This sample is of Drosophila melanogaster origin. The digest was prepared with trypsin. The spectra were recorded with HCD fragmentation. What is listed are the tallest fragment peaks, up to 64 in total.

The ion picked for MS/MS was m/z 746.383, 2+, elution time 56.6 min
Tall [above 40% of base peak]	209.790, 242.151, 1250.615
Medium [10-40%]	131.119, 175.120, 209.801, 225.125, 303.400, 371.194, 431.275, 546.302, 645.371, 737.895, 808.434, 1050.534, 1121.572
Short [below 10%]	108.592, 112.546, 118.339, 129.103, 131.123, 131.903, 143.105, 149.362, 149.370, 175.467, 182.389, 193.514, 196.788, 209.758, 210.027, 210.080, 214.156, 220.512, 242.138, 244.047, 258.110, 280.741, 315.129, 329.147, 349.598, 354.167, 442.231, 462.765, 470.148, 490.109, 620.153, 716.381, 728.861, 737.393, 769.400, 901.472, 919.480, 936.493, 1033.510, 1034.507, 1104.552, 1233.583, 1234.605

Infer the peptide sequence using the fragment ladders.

Neutral mass 1490.751 Da (precursor m/z 746.383, 2+).

From a start of water plus a proton (19.018), the y ions read from the C-terminal end:
y1 175.120: +156.102 = R
y3 431.275: +256.155 = a gap that may be K + Q (this step gives no order)
y4 546.302: +115.027 = D
y5 645.371: +99.069 = V
y6 808.434: +163.063 = Y
y7 936.493: +128.059 = Q
y8 1050.534: +114.041 = N
y9 1121.572: +71.038 = A
y10 1250.615: +129.043 = E
The last y ion falls 241.14 short of MH+, which corresponds to a gap that may be L/I + Q (this step gives no order)

Stepping through the b ions from the N-terminus, beginning from a proton (1.007):
b2 242.151: +241.144 = a gap that may be L/I + Q (this step gives no order)
b3 371.194: +129.043 = E
b4 442.231: +71.037 = A

What the steps support is <241.144>EANQYVD<256.155>R; they leave the rest open.

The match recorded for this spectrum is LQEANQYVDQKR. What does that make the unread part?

241.144: LQ, 241.143 by calculation
256.155: QK, 256.154 by calculation
The peptide's calculated mass is 1490.748 Da.

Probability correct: 0.99
Peak annotations:
* 175.120 = y1
* 214.156 = a2
* 225.125 = b2-NH3
* 242.151 = b2
* 258.110 = internal QE
* 315.129 = internal EAN
* 329.147 = internal QEA
* 354.167 = b3-NH3
* 371.194 = b3
* 431.275 = y3
* 442.231 = b4
* 546.302 = y4
* 645.371 = y5
* 808.434 = y6
* 936.493 = y7
* 1033.510 = y8-NH3
* 1050.534 = y8
* 1104.552 = y9-NH3
* 1121.572 = y9
* 1233.583 = y10-NH3
* 1250.615 = y10